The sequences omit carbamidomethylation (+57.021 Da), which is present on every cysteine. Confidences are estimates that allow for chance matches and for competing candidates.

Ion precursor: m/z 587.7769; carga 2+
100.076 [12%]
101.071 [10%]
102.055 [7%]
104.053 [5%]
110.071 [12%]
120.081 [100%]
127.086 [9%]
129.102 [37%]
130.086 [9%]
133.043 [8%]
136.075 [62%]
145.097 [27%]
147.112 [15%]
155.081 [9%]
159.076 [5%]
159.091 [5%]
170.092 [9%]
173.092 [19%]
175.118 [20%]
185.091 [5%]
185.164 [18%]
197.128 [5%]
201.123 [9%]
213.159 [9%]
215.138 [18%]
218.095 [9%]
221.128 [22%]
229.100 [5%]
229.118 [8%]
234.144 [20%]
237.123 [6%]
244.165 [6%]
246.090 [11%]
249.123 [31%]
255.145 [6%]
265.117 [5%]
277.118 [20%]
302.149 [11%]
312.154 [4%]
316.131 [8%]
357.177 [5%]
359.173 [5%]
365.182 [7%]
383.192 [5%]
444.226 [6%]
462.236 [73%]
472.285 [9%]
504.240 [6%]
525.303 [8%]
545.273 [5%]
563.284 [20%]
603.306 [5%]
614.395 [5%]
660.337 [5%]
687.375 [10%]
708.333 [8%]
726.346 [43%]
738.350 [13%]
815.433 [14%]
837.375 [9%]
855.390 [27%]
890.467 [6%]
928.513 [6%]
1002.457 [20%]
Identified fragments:
- y1, 147.11
- y2, 234.14
- y3, 365.18
- y4, 462.24
- y5, 563.28
- y6, 726.35
- y7, 855.39
- y8, 1002.46
- b2, 173.09
- y1-H2O, 129.10
- y1-NH3, 130.09
- y4-H2O, 444.23
- y5-H2O, 545.27
- y6-H2O, 708.33
- y7-H2O, 837.38
- b2-H2O, 155.08
- b3-H2O, 302.15
- a2, 145.10
- internal-TF-CO, 221.13
- internal-PM, 229.10
- internal-YT-CO, 237.12
- internal-TF, 249.12
- internal-YT, 265.12
- internal-FE, 277.12
- internal-PMS, 316.13
- imm(E), 102.06
- imm(M), 104.05
- imm(F), 120.08
- imm(Y), 136.08
Possible peptides:
- ATFEYTPMSK | 99%
Modifications: none
Chemical formula: C53H79N11O17S
Theoretical neutral mass: 1173.5376 Da
Backbone bonds with an ion: 8 of 9
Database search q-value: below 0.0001
Protein: Uncharacterized protein LOC116294560 (LOC116294560, A0A6P8HR39)
Protein positions: 299-308
Precursor neutral mass: 1173.539 Da
Residues the ladder does not order: A1-T2

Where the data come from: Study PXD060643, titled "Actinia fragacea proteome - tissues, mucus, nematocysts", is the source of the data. The specimen is from Actinia fragacea. Recorded for this sample: material: nematocysts; extract: SDT buffer protein extract, trypsin digest. Protease for the digest: trypsin. Mass spectrometer used: Q Exactive HF.